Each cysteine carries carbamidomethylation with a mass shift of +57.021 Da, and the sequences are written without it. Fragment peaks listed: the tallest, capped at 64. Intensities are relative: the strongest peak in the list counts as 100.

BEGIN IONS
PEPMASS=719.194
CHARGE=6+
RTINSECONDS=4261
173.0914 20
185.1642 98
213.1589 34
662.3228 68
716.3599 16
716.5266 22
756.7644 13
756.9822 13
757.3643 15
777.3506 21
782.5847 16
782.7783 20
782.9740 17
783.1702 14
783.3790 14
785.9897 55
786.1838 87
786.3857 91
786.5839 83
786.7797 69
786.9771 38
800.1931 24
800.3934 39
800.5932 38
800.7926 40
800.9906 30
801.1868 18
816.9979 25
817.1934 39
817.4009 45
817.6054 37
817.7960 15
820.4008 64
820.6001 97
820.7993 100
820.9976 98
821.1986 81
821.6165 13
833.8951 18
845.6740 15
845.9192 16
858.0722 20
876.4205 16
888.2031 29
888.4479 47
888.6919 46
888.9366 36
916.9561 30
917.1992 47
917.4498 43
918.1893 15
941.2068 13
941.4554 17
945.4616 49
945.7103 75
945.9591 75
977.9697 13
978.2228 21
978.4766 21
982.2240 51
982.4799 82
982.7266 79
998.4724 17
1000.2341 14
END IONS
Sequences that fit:
- VITAFNDGLNHLDSLKGTFASLSELHCDKLHVDPENFR (prob. 0.60)
- anything else (prob. 0.40)
Fragment matches: 185.16 is a2, 945.96 is y15-H2O²⁺, 662.32 is y5, 800.39 is b8-H2O, 213.16 is b2, 716.53 is prec-NH3⁶⁺ 13C, 777.35 is y6, 858.07 is y22³⁺, 833.90 is y13²⁺, 998.47 is y16²⁺, 876.42 is y7, 716.36 is prec-NH3⁶⁺

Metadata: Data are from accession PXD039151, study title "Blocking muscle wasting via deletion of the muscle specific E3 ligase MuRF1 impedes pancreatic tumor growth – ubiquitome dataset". The sample originates from Mus musculus. Conditions of this sample: material: tibialis anterior muscle (pooled); extract: diGly (K-ε-GG) ubiquitin remnant peptide enrichment. The protease here was trypsin. Note that the data were acquired on Orbitrap Fusion Lumos with HCD fragmentation.